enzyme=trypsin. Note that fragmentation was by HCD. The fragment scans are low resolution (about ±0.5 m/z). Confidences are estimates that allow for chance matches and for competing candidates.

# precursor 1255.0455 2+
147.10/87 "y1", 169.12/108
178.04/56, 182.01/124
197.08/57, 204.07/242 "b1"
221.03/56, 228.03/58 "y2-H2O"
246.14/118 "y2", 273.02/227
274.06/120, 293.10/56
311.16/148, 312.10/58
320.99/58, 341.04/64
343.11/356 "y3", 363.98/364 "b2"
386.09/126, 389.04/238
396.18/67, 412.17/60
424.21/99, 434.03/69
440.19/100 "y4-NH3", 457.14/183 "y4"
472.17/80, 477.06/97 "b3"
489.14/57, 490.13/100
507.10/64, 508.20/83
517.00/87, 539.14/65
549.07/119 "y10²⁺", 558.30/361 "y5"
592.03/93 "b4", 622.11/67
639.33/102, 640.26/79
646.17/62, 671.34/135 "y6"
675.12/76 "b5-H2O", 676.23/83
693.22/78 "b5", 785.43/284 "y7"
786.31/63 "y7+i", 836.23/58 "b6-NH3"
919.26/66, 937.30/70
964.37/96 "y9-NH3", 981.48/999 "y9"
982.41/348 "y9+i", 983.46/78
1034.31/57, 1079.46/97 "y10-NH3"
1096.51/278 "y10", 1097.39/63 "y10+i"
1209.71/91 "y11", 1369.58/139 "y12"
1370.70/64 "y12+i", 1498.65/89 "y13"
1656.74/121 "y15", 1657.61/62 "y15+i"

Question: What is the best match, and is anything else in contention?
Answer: [Carbamyl]-C[Carbamidomethyl]C[Carbamidomethyl]LDTC[Carbamidomethyl]GTEC[Carbamidomethyl]LDPVNITNPVK
Confidence: 90%